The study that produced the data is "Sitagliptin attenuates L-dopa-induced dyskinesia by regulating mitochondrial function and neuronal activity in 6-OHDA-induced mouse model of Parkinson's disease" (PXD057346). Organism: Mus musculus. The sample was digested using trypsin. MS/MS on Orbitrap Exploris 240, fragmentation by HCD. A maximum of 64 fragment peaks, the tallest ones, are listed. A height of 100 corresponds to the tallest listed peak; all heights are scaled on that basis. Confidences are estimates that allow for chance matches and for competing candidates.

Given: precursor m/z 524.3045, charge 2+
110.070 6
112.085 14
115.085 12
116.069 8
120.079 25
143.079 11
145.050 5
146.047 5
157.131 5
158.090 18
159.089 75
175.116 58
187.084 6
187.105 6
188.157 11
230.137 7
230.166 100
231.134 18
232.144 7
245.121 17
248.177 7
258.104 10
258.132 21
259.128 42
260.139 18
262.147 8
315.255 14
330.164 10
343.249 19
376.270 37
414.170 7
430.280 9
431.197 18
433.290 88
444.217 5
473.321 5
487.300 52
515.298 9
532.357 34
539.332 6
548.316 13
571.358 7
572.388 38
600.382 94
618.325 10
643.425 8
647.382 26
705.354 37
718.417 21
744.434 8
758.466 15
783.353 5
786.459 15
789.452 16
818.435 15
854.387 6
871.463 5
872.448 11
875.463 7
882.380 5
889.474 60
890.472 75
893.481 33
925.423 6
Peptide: (+229.16)-LSGLWSR (near certain)
Formula: C45[13C]4H79N12[15N]O12
Error: -12.5 ppm
Protein's organism: Mus musculus
Order not shown by the fragments: none
Annotated peaks:
mz,ion
112.085,imm(R-NH3)
158.090,y1-NH3
159.089,imm(W)
175.116,y1
230.166,whole tag
245.121,y2-NH3
262.147,y2
315.255,a1
343.249,b1
430.280,b2
431.197,y3-NH3
444.217,internal SGLW
487.300,b3
515.298,parent-H2O++
572.388,a4
600.382,b4
618.325,y5
705.354,y6
758.466,a5
786.459,b5